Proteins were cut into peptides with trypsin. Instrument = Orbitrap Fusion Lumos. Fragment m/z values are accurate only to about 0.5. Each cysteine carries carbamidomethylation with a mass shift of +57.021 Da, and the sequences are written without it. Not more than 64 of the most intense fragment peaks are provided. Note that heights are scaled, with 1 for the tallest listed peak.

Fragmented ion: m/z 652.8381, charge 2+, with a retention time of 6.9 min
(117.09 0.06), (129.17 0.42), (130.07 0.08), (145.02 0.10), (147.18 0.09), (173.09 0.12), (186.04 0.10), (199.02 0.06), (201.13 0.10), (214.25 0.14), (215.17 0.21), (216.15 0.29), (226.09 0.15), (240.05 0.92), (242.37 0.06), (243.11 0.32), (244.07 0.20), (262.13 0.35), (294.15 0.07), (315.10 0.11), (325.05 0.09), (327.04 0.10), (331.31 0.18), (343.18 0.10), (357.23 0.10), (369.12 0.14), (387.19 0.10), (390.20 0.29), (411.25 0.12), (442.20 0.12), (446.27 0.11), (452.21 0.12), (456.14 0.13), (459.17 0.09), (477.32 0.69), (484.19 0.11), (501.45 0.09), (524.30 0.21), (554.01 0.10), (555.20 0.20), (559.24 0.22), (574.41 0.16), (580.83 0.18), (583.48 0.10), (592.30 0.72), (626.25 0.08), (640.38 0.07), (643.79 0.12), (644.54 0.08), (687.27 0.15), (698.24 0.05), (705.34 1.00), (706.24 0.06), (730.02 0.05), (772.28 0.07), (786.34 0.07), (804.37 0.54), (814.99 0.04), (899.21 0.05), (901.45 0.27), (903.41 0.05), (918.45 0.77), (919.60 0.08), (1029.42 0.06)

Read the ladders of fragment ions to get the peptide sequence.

At charge 2+, a precursor m/z of 652.8381 gives a neutral mass of 1303.662 Da.

Series: y; read from: C-terminus; start: water plus a proton (19.018):
y1 147.18: +128.16 = K/Q
y2 262.13: +114.95 = D
y3 390.20: +128.07 = K/Q
y4 477.32: +87.12 = S
y5 592.30: +114.98 = D
y6 705.34: +113.04 = L/I
y7 804.37: +99.03 = V
y8 918.45: +114.08 = N
Final y -> MH+: 386.22 = a gap, left open

In the b series, reading runs from the N-terminus and begins at a proton (1.007):
b2 145.02: +144.01 = tentatively G + S, order unknown
b4 387.19: +242.17 = tentatively E + L/I, or K/Q + N, order unknown

Result: <gap 144.01><gap 242.17>NVLDS(K/Q)D(K/Q), incomplete where a mass is shown. Any L could be I.

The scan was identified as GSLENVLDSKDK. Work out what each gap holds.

GS accounts for the 144.01 gap (calc. 144.053).
LE accounts for the 242.17 gap (calc. 242.127).
The whole peptide comes to 1303.662 Da, against 1303.662 measured.

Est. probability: 0.99
Marked peaks:
mz,ion
705.34,y6
240.05,b3-18
918.45,y8
592.30,y5
477.32,y4
804.37,y7
129.17,y1-18
262.13,y2
390.20,y3
901.45,y8-17
524.30,y9(2+)
580.83,y10(2+)
369.12,b4-18
643.79,precursor-18(2+)
484.19,b5-17
145.02,b2
387.19,b4
147.18,y1
919.60,y8+i
786.34,y7-18
1029.42,y9-18
117.09,a2
706.24,y6+i